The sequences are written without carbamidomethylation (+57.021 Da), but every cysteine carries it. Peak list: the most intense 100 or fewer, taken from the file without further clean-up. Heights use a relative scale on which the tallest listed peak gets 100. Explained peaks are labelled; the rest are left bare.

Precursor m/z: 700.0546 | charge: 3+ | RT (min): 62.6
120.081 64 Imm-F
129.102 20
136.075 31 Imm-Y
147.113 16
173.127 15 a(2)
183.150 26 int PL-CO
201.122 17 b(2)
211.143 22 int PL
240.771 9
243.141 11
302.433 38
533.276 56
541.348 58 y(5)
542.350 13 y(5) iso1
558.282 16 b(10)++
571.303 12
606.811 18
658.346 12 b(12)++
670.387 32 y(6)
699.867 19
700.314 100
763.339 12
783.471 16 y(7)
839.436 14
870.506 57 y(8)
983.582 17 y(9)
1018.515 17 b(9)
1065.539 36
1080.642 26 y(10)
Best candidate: VTFHNKGAYPLSIEPIGVR, 0.90
Mods: none
Molecular formula: C97H152N26O26
Theoretical neutral mass: 2097.1371 Da
Precursor error: +2.3 ppm
Intensity explained: 55%
Bond coverage: 7 of 18
Protein's organism: Homo sapiens
Order not fixed by the main ion series: V1-T2, F3-Y9, P15-R19

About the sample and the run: Species sampled: Homo sapiens. Hyaluronidase treatment, MARS Hu7 depletion, reduction/alkylation, ethanol precipitation, trypsin digestion, 30 kDa filter and C18 cleanup, iRT spike-in; EASY-nLC 1000 nano C18 125 min gradient on Q Exactive HF-X, DIA and DDA. Conditions of this sample: material: synovial fluid; clinical group: knee osteoarthritis. Digested with trypsin. The peptide ions were fragmented by HCD; the mass spectrometer was Q Exactive HF-X.